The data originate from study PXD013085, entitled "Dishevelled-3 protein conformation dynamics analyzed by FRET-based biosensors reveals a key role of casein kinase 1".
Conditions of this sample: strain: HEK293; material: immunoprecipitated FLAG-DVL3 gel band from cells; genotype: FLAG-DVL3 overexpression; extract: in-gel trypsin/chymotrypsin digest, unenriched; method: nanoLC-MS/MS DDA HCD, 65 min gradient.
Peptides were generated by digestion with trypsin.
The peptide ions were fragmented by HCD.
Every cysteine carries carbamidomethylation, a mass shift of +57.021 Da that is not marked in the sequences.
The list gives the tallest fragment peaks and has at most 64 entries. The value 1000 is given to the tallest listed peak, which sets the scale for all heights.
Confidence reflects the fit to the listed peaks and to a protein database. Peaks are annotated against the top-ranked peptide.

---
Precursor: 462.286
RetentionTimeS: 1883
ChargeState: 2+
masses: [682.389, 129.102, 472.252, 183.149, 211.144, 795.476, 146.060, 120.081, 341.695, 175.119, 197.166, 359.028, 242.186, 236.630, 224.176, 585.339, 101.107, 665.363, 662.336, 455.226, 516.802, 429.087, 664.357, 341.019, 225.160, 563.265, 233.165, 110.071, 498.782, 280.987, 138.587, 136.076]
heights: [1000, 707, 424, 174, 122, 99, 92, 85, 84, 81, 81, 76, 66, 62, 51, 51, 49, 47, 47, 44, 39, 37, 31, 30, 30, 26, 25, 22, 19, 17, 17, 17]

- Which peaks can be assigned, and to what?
  y1 +R = 175.119, y4 +PAE = 472.252, y4 2+ = 236.630, y5 +L = 585.339, y6 +P = 682.389, y6 2+ = 341.695, y7 +L = 795.476, b2 +KL = 242.186, y4-NH3 = 455.226, y6-NH3 = 665.363, b2-H2O = 224.176, b2-NH3 = 225.160, a1 = 101.107, int LP-CO = 183.149, int LP = 211.144

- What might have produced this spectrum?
  KLPLPAER
Match probability: 0.99